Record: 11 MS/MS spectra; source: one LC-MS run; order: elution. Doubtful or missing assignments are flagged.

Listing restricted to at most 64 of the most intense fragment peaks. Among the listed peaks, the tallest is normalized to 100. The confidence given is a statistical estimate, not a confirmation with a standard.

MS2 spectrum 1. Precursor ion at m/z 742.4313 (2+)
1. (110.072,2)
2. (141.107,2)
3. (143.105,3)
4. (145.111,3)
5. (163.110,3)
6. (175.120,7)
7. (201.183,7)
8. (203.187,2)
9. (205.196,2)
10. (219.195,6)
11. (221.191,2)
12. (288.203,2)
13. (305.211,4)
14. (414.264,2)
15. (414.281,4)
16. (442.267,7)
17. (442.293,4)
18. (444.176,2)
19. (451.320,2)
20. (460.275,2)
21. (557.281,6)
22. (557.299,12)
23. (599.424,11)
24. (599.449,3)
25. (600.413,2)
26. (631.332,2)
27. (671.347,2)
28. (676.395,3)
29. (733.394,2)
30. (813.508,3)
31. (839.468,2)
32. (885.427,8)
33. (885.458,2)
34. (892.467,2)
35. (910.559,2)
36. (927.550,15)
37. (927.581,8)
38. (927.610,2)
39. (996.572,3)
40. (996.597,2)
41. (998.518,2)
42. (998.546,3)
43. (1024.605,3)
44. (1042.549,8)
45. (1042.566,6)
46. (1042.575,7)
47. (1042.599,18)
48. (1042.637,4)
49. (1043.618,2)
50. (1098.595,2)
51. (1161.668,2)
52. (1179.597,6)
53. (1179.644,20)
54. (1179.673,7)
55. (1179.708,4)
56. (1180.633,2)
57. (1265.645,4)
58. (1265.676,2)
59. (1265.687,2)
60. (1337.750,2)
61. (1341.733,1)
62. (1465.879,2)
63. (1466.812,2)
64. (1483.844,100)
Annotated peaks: 175.120: y(1) +R | 288.203: y(2) +I | 599.424: y(5) +IVV | 813.508: y(7) +VD | 927.550: y(8) +N | 1042.599: y(9) +N[+0.9840] | 442.267: b(1) +[+304.2054]-H | 557.299: b(2) +N[+0.9840] | 671.347: b(3) +N | 885.427: b(5) +VD | 998.518: b(6) +I | 1179.644: b(8)-NH3 | 414.281: a(1) | 1483.844: parent | 444.176: int. N[+0.9840]NVD | 110.072: imm(H) | 305.211: cleaved tag
Sequence: [+304.2054]-HN[+0.9840]NVDIVVIR
Confidence: 0.99
Modified residues: an iTRAQ 8-plex tag on the N-terminus and deamidation on N2
Calculated mass: 1482.8461 Da
Protein's organism: Arachis hypogaea
Residues whose order the peaks leave open: V4-D5

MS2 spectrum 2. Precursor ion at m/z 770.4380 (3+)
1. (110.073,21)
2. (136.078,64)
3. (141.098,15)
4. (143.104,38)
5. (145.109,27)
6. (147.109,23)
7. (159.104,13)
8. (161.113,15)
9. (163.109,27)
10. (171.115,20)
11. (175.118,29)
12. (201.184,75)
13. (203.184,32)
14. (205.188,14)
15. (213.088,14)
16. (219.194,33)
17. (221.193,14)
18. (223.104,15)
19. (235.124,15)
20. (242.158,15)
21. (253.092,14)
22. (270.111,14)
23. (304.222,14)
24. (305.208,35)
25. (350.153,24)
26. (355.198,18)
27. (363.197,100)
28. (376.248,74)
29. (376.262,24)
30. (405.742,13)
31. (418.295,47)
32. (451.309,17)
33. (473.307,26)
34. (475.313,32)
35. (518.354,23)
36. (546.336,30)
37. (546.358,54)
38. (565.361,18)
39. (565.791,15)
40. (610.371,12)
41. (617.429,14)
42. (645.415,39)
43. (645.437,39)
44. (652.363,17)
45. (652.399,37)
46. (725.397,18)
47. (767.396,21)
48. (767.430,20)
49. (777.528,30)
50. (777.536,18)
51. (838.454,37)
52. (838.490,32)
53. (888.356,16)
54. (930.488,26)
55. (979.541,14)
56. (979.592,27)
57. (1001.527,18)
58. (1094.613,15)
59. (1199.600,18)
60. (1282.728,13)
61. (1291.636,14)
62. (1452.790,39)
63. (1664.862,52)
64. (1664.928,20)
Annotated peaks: 175.118: y(1) +R | 777.528: y(4) +VAK[+304.2054] | 979.592: y(6) +SD | 1094.613: y(7) +D | 1452.790: y(11) | 1664.862: y(13) +PN[+0.9840] | 418.295: b(1) +[+304.2054]-I | 475.313: b(2) +G | 546.358: b(3) +A | 645.415: b(4) +V | 518.354: a(3) | 617.429: a(4)
Sequence: [+304.2054]-IGAVPN[+0.9840]GLSTDSDVAK[+304.2054]R
Confidence: 0.95
Modified residues: an iTRAQ 8-plex tag on the N-terminus, deamidation on N6 and an iTRAQ 8-plex tag on K16
Calculated mass: 2308.2848 Da
Residues whose order the peaks leave open: P5-N6, G7-T10, S12-D13, V14-K16

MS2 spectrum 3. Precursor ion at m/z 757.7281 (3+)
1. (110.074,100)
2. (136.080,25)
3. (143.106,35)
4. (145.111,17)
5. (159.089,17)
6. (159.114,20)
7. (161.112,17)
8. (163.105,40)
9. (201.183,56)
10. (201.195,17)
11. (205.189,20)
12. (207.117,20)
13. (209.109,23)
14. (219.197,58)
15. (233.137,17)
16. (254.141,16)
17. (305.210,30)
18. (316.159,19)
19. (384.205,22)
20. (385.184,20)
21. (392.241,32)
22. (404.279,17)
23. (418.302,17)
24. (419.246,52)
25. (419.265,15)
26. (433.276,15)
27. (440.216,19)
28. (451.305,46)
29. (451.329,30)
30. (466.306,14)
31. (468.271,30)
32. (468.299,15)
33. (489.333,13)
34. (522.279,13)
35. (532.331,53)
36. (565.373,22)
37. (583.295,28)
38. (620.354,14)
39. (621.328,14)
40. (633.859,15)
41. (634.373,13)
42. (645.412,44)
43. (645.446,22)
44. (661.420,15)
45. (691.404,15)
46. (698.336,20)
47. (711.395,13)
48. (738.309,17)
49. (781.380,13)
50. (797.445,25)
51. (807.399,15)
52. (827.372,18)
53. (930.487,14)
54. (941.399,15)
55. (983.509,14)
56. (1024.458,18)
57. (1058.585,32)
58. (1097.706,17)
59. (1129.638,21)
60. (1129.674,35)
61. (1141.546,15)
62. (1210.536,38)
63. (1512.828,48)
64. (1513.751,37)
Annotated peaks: 797.445: y(4) | 468.271: b(1) +[+304.2054]-Y | 583.295: b(2) +N[+0.9840] | 698.336: b(3) +D | 827.372: b(4) +E | 941.399: b(5) +N | 1141.546: b(7) +TV | 1024.458: b(6)-H2O | 1210.536: b(8)-H2O | 305.210: cleaved tag
Sequence: [+304.2054]-YN[+0.9840]DENTVSFVTMNK[+304.2054]
Confidence: 0.40

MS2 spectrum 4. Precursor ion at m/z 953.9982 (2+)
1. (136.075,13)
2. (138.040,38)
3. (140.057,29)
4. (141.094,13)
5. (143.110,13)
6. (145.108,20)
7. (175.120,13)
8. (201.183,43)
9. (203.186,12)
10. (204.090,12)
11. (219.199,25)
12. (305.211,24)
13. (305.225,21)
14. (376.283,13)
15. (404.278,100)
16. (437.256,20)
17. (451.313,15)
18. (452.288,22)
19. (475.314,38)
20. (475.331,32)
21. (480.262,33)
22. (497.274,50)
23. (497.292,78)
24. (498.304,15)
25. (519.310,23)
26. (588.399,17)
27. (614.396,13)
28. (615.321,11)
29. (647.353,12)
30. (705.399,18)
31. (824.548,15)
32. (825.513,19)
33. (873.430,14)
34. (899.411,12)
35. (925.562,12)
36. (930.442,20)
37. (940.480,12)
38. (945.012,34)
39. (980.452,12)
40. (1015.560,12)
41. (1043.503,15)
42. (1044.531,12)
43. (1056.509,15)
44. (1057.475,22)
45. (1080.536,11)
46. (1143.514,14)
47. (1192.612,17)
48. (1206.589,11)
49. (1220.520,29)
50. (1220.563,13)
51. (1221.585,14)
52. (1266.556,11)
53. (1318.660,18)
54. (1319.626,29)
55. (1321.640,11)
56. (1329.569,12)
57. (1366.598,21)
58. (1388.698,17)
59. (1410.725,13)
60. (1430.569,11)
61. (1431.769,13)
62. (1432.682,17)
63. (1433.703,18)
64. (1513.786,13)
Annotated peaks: 175.120: y(1) +R | 497.292: y(5) | 1057.475: y(10) | 1220.520: y(11) +Y | 1319.626: y(12) +V | 1432.682: y(13) +L | 404.278: b(1) +[+304.2054]-V | 475.314: b(2) +A | 588.399: b(3) +L | 1410.725: b(10) | 480.262: y(5)-NH3 | 376.283: a(1) | 945.012: parent-H2O(2+) | 136.075: imm(Y) | 305.211: cleaved tag
Sequence: [+304.2054]-VALVYGQMN[+0.9840]EPPGAR
Confidence: 0.55
Could also be: [+304.2054]-VALVYGQ[+0.9840]MNEPPGAR (confidence 0.40)
The fragments leave the site open.

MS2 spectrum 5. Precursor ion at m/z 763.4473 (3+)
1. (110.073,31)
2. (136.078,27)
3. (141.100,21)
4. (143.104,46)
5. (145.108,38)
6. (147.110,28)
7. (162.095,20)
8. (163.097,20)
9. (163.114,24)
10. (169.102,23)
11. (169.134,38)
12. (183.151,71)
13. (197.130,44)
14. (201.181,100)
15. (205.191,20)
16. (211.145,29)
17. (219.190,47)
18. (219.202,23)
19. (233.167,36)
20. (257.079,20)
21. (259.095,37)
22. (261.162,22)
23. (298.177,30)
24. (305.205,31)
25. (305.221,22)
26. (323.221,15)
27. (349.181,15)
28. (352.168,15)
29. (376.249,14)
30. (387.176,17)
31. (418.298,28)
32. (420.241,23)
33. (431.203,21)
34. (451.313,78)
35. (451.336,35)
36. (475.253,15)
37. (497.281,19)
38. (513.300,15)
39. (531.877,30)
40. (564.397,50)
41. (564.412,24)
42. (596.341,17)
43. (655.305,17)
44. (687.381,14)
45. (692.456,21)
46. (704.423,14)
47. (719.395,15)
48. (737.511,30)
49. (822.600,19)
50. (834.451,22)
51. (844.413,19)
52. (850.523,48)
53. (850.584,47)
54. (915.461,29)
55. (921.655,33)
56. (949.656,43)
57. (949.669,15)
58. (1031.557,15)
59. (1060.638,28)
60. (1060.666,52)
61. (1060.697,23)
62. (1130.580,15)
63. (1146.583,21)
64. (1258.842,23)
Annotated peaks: 451.313: y(1) +K[+304.2054] | 564.397: y(2) +L | 692.456: y(3) +Q | 850.523: y(5) +SA | 1060.666: y(7) +PI | 261.162: b(2) +FI | 844.413: b(9)-H2O | 915.461: b(10)-H2O | 233.167: a(2)
Sequence: FIAGTVADSAPVVPISAQLK[+304.2054]
Confidence: 0.90
Modified residues: an iTRAQ 8-plex tag on K20
Calculated mass: 2287.3094 Da
Protein's organism: Arachis hypogaea
Residues whose order the peaks leave open: F1-I2, A3-V13, P14-I15, S16-A17

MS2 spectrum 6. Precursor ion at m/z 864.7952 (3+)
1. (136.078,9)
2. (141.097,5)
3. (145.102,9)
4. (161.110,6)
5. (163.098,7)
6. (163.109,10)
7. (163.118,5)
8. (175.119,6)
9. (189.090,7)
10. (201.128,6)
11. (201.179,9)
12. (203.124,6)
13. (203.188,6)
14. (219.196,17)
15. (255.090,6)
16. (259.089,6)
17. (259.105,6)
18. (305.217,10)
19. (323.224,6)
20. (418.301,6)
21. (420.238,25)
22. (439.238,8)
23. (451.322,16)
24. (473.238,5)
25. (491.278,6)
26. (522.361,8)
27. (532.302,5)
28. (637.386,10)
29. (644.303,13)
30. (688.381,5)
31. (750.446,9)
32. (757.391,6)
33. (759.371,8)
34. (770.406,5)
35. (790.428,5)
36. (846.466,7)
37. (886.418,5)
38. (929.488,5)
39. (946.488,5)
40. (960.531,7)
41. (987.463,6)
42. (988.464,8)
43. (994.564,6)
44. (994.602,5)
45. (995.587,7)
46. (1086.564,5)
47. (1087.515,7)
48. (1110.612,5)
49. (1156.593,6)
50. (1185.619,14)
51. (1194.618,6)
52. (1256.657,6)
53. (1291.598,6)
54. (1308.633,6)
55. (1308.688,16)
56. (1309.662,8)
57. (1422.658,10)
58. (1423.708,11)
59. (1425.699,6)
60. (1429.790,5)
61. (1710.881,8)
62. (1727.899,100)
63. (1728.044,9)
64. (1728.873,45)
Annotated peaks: 451.322: y(1) +K[+304.2054] | 522.361: y(2) +A | 637.386: y(3) +D | 994.602: y(6) +PFI | 1110.612: y(17)(2+) | 759.371: b(7) | 987.463: b(9) +ID | 1086.564: b(10) +V | 1185.619: b(11) +V | 1256.657: b(12) +A | 305.217: cleaved tag
Sequence: IATSRDDIDVVAINDPFIDAK[+304.2054]
Confidence: 0.90
Modified residues: an iTRAQ 8-plex tag on K21
Calculated mass: 2591.3750 Da
Residues whose order the peaks leave open: I1-S4, R5-D7, I8-D9, I13-D15, P16-I18

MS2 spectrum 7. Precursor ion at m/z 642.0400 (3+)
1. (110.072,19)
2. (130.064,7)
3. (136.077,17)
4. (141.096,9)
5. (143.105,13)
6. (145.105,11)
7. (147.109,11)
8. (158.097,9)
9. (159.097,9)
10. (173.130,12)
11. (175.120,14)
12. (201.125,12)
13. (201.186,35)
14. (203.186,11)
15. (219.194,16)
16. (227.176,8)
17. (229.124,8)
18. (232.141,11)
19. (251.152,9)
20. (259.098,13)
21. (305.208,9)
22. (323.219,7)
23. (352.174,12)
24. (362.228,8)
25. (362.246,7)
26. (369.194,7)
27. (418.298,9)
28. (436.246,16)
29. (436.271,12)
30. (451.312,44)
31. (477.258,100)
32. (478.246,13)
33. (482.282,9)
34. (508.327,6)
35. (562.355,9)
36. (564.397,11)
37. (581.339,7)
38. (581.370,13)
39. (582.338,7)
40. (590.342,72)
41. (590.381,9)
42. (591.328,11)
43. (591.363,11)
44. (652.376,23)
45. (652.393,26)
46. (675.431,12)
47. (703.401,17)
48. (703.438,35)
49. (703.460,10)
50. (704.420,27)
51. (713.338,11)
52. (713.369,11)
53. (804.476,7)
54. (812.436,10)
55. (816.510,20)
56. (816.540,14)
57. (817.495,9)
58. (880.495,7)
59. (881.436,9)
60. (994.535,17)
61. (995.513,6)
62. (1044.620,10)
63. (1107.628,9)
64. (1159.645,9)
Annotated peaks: 175.120: y(1) +R | 232.141: y(2) +G | 369.194: y(3) +H | 482.282: y(4) +L | 652.393: y(6) +AV | 880.495: y(8) +N[+0.9840]L | 995.513: y(9) +D | 362.228: b(1) +[+304.2054]-G | 477.258: b(2) +D | 590.342: b(3) +I | 703.438: b(4) +L | 816.510: b(5) +L | 1044.620: b(7) +ID | 1159.645: b(8) +N[+0.9840] | 352.174: y(3)-NH3 | 562.355: a(3) | 675.431: a(4) | 110.072: imm(H)
Sequence: [+304.2054]-GDILLIDN[+0.9840]LAVLHGR
Confidence: 0.90
Could also be: [+304.2054]-GDILLIDNLAVLHGR at M+1 (confidence 0.10)
The extra dalton could be deamidation or an isotope peak.
Modified residues: an iTRAQ 8-plex tag on the N-terminus and deamidation on N8
Calculated mass: 1923.1096 Da
Residues whose order the peaks leave open: A10-V11

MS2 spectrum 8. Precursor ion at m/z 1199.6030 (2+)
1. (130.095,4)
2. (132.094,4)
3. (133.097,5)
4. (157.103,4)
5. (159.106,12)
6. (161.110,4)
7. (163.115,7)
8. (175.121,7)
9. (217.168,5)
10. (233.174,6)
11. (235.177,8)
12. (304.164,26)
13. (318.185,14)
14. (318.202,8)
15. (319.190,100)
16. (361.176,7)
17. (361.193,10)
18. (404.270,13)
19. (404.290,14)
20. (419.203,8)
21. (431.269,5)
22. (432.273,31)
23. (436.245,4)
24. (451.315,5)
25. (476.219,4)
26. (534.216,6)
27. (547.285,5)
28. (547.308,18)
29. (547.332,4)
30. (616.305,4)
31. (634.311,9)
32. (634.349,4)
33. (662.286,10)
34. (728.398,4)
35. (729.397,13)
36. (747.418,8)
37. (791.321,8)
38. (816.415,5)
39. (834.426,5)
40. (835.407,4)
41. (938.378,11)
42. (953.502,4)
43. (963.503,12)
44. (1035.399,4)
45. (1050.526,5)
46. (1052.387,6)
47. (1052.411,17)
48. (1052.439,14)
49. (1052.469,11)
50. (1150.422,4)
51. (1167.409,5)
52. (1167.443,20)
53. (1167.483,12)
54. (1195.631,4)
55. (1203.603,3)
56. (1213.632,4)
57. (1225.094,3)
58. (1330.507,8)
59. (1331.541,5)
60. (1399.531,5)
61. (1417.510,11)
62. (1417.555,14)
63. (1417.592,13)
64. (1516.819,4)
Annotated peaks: 175.121: y(1) +R | 304.164: y(2) +E | 361.193: y(3) +G | 476.219: y(4) +N[+0.9840] | 1203.603: y(12) | 953.502: b(6) | 1195.631: b(8) +EI
Sequence: [+304.2054]-MISTSEEIAQVGTISAN[+0.9840]GER
Confidence: 0.75

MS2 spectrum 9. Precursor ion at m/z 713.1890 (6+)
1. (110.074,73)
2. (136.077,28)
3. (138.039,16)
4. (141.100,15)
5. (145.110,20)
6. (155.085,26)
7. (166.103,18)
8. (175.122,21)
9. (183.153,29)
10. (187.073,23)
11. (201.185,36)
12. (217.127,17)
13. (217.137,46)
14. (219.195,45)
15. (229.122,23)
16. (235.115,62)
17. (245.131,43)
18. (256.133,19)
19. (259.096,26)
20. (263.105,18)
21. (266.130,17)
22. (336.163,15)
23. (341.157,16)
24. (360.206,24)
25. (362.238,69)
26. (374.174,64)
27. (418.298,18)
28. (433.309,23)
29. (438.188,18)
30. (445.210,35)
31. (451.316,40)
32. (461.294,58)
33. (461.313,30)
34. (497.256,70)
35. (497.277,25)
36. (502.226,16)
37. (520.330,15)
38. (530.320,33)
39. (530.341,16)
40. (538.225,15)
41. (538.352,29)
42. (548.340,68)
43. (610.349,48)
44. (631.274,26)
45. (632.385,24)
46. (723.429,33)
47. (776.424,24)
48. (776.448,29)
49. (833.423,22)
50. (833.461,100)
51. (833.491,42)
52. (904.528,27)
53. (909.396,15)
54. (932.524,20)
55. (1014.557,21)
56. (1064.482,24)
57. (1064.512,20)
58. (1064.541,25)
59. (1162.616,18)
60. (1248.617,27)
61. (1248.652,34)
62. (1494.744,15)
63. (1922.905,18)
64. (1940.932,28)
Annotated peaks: 175.122: y(1) +R | 360.206: y(3) +QG | 497.256: y(4) +H | 610.349: y(5) +I | 723.429: y(6) +L | 1014.557: y(8) +YQ | 1248.652: y(10) +SF | 1940.932: y(17) | 362.238: b(1) +[+304.2054]-G | 461.294: b(2) +V | 548.340: b(3) +S | 776.448: b(5) +ID | 833.461: b(6) +G | 932.524: b(7) +V | 1922.905: y(17)-H2O | 530.320: b(3)-H2O | 433.309: a(2) | 520.330: a(3) | 187.073: int. GE | 229.122: int. ID | 245.131: int. PF | 263.105: int. DF | 374.174: int. PFE | 445.210: int. PFEA | 631.274: int. PFEAGE | 110.074: imm(H) | 136.077: imm(Y)
Sequence: [+304.2054]-GVSIDGVPLPFEAGEIDFGEPGTN[+0.9840]GQHSFYQLIHQGR
Confidence: 0.70
Could also be: [+304.2054]-GVSIDGVPLPFEAGEIDFGEPGTNGQHSFYQLIHQGR at M+1 (confidence 0.15); [+304.2054]-GVSIDGVPLPFEAGEIDFGEPGTNGQ[+0.9840]HSFYQLIHQGR (confidence 0.05)
The extra dalton could be deamidation or an isotope peak.

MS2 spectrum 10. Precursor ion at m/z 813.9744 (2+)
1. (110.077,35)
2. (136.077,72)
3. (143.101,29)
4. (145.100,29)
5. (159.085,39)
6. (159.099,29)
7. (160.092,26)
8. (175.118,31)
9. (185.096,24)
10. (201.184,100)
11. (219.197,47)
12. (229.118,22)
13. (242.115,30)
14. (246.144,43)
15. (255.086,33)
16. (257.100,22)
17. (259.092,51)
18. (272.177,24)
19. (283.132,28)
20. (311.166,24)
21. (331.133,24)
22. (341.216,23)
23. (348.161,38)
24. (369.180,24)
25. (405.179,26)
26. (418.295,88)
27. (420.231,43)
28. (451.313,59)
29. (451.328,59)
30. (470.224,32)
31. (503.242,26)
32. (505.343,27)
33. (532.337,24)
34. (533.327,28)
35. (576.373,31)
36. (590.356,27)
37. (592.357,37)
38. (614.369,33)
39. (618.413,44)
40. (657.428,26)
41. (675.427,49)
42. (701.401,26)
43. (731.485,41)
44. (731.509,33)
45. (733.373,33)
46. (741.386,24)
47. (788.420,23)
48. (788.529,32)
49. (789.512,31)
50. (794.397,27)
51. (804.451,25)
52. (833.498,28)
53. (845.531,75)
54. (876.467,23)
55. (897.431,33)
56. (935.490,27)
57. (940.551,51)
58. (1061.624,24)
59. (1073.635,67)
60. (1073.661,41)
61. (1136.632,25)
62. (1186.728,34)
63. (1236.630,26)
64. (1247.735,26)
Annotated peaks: 283.132: y(2) +TY | 418.295: b(1) +[+304.2054]-L | 576.373: b(3) +GT | 675.427: b(4) +V | 788.529: b(5) +I | 845.531: b(6) +G | 1073.661: b(8) +ID | 1186.728: b(9) +L | 657.428: b(4)-H2O | 136.077: imm(Y)
Sequence: [+304.2054]-LGTVIGIDLGTTY
Confidence: 0.99
Modified residues: an iTRAQ 8-plex tag on the N-terminus
Calculated mass: 1625.9183 Da
Residues whose order the peaks leave open: G2-T3, I7-D8, G10-T11, T12-Y13

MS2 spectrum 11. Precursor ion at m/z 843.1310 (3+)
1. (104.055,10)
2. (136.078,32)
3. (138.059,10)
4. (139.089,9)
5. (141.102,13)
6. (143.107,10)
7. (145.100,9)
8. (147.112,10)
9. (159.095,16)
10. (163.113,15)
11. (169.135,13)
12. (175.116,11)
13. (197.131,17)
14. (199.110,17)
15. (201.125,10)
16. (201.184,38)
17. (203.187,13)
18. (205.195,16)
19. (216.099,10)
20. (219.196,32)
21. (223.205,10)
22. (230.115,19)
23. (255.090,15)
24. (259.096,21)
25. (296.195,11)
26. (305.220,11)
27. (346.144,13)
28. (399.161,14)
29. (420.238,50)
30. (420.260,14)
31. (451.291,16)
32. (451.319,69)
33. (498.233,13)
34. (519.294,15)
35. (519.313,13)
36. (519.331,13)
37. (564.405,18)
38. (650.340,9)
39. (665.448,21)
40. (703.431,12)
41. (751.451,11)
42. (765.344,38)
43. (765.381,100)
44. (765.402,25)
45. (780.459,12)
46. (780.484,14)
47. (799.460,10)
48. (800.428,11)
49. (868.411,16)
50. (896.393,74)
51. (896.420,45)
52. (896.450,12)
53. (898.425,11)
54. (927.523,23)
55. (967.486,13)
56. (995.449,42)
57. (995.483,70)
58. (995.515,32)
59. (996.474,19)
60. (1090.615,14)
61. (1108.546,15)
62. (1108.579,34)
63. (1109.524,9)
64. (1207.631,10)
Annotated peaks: 451.319: y(1) +K[+304.2054] | 564.405: y(2) +L | 665.448: y(3) +T | 780.484: y(4) +D | 1090.615: y(6) +YF | 420.238: b(1) +[+304.2054]-D | 519.313: b(2) +V | 650.340: b(3) +M | 765.381: b(4) +D | 896.420: b(5) +M | 995.483: b(6) +V | 1108.579: b(7) +L | 1207.631: b(8) +V | 995.515: y(14)-H2O(2+) | 201.125: int. VT | 230.115: int. TQ | 346.144: int. VMD | 104.055: imm(M) | 136.078: imm(Y)
Sequence: [+304.2054]-DVMDMVLVTQYFDTLK[+304.2054] at M+1
Confidence: 0.95
Modified residues: an iTRAQ 8-plex tag on the N-terminus and an iTRAQ 8-plex tag on K16
Calculated mass: 2525.3371 Da
Protein's organism: Arachis hypogaea
Residues whose order the peaks leave open: T9-Q10, Y11-F12

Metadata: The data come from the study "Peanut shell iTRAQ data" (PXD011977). Sample source (organism): Arachis hypogaea. Experimental condition: run type: fraction series; material: shell; extract: high-pH reversed-phase peptide fraction; itraq channels: mixed treatment conditions. Proteolysis: trypsin. Instrument | TripleTOF 5600.